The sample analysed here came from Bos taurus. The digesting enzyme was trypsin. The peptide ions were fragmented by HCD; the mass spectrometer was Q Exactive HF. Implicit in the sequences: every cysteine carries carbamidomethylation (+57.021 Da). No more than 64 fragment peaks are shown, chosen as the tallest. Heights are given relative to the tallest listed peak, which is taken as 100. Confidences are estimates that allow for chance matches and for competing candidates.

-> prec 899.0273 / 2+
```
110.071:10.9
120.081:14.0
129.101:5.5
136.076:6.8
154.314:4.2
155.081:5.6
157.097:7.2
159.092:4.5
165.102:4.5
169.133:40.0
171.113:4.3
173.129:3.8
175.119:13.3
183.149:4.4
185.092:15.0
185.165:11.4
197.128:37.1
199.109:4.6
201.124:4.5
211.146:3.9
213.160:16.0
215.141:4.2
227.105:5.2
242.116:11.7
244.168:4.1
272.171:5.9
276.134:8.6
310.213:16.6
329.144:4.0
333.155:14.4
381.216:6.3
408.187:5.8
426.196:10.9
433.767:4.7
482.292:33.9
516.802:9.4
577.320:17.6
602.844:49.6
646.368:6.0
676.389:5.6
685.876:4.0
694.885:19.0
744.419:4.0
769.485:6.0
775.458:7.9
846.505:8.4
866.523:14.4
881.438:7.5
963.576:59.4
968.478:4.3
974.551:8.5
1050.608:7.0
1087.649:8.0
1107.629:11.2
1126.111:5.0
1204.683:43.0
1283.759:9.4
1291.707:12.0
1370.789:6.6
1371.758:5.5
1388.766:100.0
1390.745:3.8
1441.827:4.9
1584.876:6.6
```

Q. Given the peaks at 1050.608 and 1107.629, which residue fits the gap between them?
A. Taking the difference yields 57.021, in agreement with glycine (G), residue mass 57.021.

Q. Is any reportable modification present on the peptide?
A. Modifications to report: none.

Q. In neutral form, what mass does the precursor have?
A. Using (m/z − 1.00728) × 2, the mass is 1796.040 Da.

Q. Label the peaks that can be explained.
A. 175.119 = y1; 866.523 = y7; 963.576 = y8; 482.292 = y8 2+; 1050.608 = y9; 1107.629 = y10; 1204.683 = y11; 602.844 = y11 2+; 1291.707 = y12; 1388.766 = y13; 694.885 = y13 2+; 744.419 = y14 2+; 1584.876 = y15; 213.160 = b2; 310.213 = b3; 516.802 = y9-H2O 2+; 685.876 = y13-H2O 2+; 185.165 = a2; 155.081 = PG internal; 157.097 = PS-CO internal; 169.133 = VP-CO internal; 183.149 = PL-CO internal; 185.092 = PS internal; 197.128 = VP internal; 211.146 = PL internal; 329.144 = SPGS internal; 381.216 = PVPS internal; 426.196 = PSPGS internal; 159.092 = immonium W

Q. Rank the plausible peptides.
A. LVPVPSPGSPPPLVVWR (0.99)
Likely interfering peptide: FQGLPEGVQEGLASPVLQAVVPAHPR (3+), giving 272.171 = y2; 276.134 = b2; 333.155 = b3; 577.320 = y5; 676.389 = y6; 775.458 = y7; 974.551 = y9; 1283.759 = y12; 1370.789 = y13; 1441.827 = y14